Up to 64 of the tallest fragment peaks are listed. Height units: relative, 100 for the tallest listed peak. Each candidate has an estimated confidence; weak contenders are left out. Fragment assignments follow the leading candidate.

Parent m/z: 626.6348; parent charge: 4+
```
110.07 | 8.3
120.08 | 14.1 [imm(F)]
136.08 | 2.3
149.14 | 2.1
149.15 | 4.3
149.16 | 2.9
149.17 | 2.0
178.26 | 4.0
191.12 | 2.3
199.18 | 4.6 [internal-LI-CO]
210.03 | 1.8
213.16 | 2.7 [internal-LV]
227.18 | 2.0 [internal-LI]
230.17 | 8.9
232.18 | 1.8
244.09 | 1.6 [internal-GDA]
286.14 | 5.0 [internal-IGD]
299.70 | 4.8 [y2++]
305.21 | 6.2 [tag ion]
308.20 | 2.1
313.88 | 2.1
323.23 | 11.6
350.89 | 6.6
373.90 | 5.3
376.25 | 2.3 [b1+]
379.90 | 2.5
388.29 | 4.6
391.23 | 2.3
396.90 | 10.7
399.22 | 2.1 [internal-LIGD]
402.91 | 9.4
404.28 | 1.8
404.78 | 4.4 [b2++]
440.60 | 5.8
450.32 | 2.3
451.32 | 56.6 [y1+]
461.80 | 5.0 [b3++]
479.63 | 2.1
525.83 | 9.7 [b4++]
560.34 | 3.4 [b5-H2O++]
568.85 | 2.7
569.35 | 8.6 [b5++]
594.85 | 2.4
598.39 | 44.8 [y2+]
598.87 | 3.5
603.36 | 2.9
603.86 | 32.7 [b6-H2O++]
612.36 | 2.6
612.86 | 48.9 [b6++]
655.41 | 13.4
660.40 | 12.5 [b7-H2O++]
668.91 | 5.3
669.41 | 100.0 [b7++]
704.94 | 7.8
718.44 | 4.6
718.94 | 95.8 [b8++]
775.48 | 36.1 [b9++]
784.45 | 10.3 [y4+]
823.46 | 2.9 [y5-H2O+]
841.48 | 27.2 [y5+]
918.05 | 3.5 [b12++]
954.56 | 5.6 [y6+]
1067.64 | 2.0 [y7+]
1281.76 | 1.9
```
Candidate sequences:
1) (+304.21)-AK(+304.21)NQSSLVLIGDAFK(+304.21): 0.99
Precursor mass error: +4.4 ppm; Intensity explained: 78%; Backbone bonds with an ion: 14 of 14; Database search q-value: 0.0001; From protein: Myomesin 2 (Myom2, Q14BI5); Protein positions: 1097-1111; Stretches of unproven order: none

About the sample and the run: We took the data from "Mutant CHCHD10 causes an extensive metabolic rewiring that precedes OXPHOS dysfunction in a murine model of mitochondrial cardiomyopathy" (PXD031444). Organism of origin: Mus musculus. The sample: material: heart. Proteolysis: trypsin. Measured on Orbitrap Fusion Lumos (HCD).